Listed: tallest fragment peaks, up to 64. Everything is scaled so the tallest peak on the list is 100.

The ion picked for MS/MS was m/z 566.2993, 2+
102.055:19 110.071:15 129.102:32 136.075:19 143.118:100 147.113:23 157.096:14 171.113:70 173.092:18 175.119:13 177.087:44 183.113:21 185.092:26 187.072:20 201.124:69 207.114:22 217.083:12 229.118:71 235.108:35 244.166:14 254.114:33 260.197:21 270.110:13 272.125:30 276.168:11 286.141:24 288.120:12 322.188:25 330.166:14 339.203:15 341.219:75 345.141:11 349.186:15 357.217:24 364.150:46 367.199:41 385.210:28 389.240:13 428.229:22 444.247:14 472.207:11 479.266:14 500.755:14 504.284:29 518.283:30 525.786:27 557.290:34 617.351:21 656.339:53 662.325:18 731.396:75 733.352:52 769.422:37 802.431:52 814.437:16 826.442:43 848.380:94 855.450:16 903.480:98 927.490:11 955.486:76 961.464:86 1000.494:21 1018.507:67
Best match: LDTANVEEIK (prob. 99%)
Calculated monoisotopic mass: 1130.5819 Da | Precursor mass error: +1.9 ppm | Matched intensity: 33% | Precursor neutral mass: 1130.584 Da | Stretches of unproven order: none
Fragment assignments: Imm-E at 102.06; y1-H2O at 129.10; y1 at 147.11; a2 at 201.12; b2 at 229.12; y2 at 260.20; int(DTA-H2O) at 270.11; int(DTA) at 288.12; b3 at 330.17; y3 at 389.24; int(NVEE) at 472.21; y9-H2O^2 at 500.76; y4 at 518.28; p-H2O^2 at 557.29; y5 at 617.35; y6 at 731.40; y7 at 802.43; y8 at 903.48; y9-H2O at 1000.49; y9 at 1018.51

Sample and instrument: Enzyme: trypsin. Instrument used: Orbitrap Exploris 480. Fragmentation used: HCD.